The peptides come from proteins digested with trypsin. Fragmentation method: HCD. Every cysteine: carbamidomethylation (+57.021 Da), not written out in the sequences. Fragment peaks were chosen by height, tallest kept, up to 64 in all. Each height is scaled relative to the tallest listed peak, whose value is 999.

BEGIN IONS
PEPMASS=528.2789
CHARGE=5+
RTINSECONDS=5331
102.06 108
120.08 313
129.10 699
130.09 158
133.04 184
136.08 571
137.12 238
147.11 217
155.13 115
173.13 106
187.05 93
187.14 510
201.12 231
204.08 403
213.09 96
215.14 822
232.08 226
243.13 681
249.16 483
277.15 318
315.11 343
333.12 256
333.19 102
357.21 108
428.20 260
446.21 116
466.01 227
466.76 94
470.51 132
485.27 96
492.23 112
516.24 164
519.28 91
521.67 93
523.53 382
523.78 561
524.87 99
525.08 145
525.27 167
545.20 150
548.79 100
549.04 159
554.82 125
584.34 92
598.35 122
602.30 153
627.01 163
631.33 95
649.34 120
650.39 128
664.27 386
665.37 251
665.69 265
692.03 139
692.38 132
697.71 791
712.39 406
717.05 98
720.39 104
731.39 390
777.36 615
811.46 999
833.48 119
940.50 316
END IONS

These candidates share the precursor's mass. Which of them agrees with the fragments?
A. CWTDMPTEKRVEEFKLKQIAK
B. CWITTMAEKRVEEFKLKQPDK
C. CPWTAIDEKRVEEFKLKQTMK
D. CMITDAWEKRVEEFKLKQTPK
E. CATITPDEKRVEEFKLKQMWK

Answer E: CATITPDEKRVEEFKLKQMWK. The b and y ion matches total 1 for A, 1 for B, 1 for C, 2 for D and 14 for E.

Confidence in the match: confident
Annotated peaks:
- 147.11: y1
- 333.19: y2
- 720.39: y5
- 833.48: y6
- 554.82: y8++
- 811.46: y12++
- 627.01: y14+++
- 665.37: y15+++
- 697.71: y16+++
- 731.39: y17+++
- 232.08: b2
- 333.12: b3
- 446.21: b4
- 602.30: b15+++
- 129.10: y1-H2O
- 130.09: y1-NH3
- 315.11: b3-H2O
- 428.20: b4-H2O
- 133.04: a1
- 204.08: a2
- 524.87: precursor-NH3^5
- 102.06: imm(E)
- 120.08: imm(F)
- 525.08: precursor-NH3^5 isotope
- 525.27: precursor-NH3^5 2nd isotope